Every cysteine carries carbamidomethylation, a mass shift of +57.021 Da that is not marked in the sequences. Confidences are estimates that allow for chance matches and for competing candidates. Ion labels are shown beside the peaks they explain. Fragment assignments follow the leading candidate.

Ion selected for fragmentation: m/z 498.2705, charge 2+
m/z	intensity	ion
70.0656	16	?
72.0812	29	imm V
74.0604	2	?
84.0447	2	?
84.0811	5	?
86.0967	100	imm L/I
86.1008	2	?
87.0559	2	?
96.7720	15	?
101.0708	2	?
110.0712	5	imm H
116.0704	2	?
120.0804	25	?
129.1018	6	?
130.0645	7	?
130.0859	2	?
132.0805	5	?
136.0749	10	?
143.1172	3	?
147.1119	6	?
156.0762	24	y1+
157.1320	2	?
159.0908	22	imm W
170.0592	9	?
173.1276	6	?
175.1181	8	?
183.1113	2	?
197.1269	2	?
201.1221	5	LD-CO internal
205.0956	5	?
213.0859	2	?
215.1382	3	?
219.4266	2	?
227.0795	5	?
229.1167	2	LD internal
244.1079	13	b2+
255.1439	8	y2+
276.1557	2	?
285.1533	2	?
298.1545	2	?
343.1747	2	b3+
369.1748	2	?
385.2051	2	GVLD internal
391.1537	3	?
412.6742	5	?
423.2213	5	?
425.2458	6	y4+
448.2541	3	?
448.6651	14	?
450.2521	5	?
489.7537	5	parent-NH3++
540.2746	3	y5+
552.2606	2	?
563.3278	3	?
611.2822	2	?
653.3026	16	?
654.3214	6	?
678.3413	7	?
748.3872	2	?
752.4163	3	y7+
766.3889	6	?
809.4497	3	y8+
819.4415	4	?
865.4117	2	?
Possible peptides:
1. WGVLDGLVH - confident, 99%
Modifications: none
Intensity explained: 48%
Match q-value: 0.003
Peptide ends: one end was not made by the enzyme
Residues whose order the peaks leave open: G6-L7

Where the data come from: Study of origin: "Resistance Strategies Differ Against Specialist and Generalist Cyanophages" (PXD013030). Sample conditions: organism: Synechococcus; treatment: cyanophage infection. Enzyme: trypsin. Acquisition: HCD on Q Exactive.